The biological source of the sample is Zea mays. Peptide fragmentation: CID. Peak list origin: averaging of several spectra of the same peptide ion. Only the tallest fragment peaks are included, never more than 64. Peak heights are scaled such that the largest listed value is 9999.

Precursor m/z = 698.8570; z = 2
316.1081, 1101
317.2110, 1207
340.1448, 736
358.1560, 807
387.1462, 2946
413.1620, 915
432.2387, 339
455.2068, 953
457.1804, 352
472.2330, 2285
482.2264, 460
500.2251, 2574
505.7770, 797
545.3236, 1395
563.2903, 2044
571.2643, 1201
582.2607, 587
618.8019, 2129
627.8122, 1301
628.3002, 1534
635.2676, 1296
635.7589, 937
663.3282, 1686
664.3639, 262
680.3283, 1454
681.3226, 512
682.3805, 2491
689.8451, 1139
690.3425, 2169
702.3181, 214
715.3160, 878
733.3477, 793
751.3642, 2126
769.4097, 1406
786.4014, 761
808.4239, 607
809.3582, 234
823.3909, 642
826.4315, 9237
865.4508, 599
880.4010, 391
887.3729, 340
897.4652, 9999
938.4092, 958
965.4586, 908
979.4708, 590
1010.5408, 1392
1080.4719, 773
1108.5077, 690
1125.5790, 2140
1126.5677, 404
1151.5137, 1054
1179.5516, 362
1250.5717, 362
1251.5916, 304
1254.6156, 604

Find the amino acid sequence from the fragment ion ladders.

The precursor, m/z 698.8570 with charge state 2+, has neutral mass 1395.699 Da.

The y series goes from the C-terminus, and its starting value is water plus a proton (19.018):
y(n) 317.2110: +298.1932 = a gap, left open
y(n) 432.2387: +115.0277 = D
y(n) 545.3236: +113.0849 = L/I
y(n) 682.3805: +137.0569 = H
y(n) 769.4097: +87.0292 = S
y(n) 826.4315: +57.0218 = G
y(n) 897.4652: +71.0337 = A
y(n) 1010.5408: +113.0756 = L/I
y(n) 1125.5790: +115.0382 = D
y(n) 1254.6156: +129.0366 = E
From the end of the y ladder to the whole peptide (MH+): 142.09 = tentatively A + A

Reading from the N-terminal end, the b series starts at a proton (1.007):
b(n) 387.1462: +386.1389 = a gap, left open
b(n) 500.2251: +113.0789 = L/I
b(n) 571.2643: +71.0392 = A
b(n) 715.3160: +144.0517 = a gap that may be G + S (this step gives no order)
b(n) 965.4586: +250.1426 = a gap that may be H + L/I (this step gives no order)
b(n) 1080.4719: +115.0133 = D
b(n) 1151.5137: +71.0418 = A
b(n) 1250.5717: +99.0580 = V
Beyond the last b ion, up to the whole peptide (MH+, less water): 128.12 = K

These singly charged ions give only part of the sequence: [142.09]EDLAGSHLDAVK. L = Leu or Ile.

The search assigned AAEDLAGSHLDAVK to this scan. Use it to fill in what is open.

- AA: calculated 142.074, observed 142.09
Calculated mass 1395.699 Da; observed 1395.699 Da.

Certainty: 0.99
What each peak is: 897.4652: y9, 826.4315: y8, 387.1462: b4, 500.2251: b5, 682.3805: y6, 472.2330: a5, 690.3425: prec-NH3++, 1125.5790: y11, 618.8019: y12-H2O++, 563.2903: y11++, 663.3282: y13++, 769.4097: y7, 545.3236: y5, 1010.5408: y10, 627.8122: y12++, 317.2110: y3, 571.2643: b6, 689.8451: prec-H2O++, 316.1081: int(AED), 1151.5137: b12, 965.4586: b10, 715.3160: b8, 358.1560: int(EDL), 505.7770: y10++, 1080.4719: b11, 340.1448: int(EDL-H2O), 808.4239: y8-H2O, 1254.6156: y12, 1126.5677: y11 13C, 1250.5717: b13, 432.2387: y4, 1251.5916: b13 13C, 664.3639: y6-H2O